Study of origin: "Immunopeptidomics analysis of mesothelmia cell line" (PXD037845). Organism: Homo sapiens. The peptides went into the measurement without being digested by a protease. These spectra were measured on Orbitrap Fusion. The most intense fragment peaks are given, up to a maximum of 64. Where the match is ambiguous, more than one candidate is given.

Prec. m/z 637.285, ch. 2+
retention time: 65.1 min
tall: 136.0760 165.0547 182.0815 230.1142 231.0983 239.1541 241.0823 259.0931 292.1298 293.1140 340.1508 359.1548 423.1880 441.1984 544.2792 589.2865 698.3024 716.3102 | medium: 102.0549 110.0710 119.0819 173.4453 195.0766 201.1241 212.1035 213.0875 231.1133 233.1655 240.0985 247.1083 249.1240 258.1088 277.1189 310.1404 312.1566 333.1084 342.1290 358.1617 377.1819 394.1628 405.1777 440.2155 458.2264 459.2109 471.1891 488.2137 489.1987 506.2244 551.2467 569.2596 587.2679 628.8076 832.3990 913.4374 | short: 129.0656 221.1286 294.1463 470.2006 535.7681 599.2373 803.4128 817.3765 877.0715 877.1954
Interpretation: EEVTQEFTQY (very strong)
PTMs: none; Chemical formula: C56H80N12O22; Share of listed intensity explained: 49%; Bond coverage: 7 of 9; Source protein: Kinesin-like protein KIF20B (KIF20B, Q96Q89); Residues: 603-612; Order not shown by the fragments: F7-T8
Marked peaks:
y2-H2O	292.1298
y2-NH3	293.1140
y1	182.0815
b2	259.0931
int. TQE	359.1548
b4-H2O	441.1984
imm(Y)	136.0760
b6-H2O	698.3024
b6	716.3102
b3-H2O	340.1508
a2	231.0983
b2-H2O	241.0823
int. QEF	405.1777
int. EVTQ	458.2264
b3	358.1617
y2	310.1404
b5	587.2679
b5-H2O	569.2596
int. TQEF	506.2244
y3-NH3	394.1628
b4	459.2109
int. FTQ	377.1819
a1	102.0549